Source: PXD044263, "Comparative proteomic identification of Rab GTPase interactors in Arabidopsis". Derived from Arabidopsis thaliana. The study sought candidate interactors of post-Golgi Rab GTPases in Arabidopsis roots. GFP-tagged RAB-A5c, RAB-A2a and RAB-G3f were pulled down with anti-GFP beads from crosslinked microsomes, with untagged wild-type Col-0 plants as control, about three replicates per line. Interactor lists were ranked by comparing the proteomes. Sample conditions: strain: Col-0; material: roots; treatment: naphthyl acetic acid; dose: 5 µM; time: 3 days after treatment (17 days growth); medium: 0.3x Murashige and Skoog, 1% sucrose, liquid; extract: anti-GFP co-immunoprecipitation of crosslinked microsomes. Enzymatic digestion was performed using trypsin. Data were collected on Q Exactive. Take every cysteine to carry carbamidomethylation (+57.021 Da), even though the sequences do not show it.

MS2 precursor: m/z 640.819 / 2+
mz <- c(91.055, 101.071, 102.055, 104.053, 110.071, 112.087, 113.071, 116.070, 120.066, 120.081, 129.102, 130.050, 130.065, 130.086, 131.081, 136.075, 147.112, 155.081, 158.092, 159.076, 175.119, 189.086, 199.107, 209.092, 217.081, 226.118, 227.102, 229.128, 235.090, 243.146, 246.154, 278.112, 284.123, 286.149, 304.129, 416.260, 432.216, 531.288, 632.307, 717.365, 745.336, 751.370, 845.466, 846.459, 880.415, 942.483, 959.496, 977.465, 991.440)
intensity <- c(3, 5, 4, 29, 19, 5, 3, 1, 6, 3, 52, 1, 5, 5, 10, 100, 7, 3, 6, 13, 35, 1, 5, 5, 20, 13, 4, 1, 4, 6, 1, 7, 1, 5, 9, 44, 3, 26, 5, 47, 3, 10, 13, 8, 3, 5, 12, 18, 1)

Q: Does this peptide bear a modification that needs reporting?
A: No, there is none to report.

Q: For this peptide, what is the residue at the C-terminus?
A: Arginine, written R.

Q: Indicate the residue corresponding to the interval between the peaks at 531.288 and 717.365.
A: Spacing 186.077 -> tryptophan (W), residue mass 186.079.

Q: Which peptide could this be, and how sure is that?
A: GTYNKWDGIAR
Conf.: probable, 90%
Competing matches: none found

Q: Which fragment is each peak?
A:
y1+	175.119
y2+	246.154
y4+	416.260
y5+	531.288
y6+	717.365
y7+	845.466
y8+	959.496
b2+	159.076
y1-NH3+	158.092
y2-NH3+	229.128
y8-NH3+	942.483
b3-H2O+	304.129
a2+	131.081
prec-NH3++	632.307
int. NK	243.146
int. YN	278.112
imm(R-NH3)	112.087
imm(Y)	136.075

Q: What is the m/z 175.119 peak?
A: The peak at m/z 175.119 is assigned to y1+, which represents the last residue (R), charge 1+.

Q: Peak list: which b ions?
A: b2.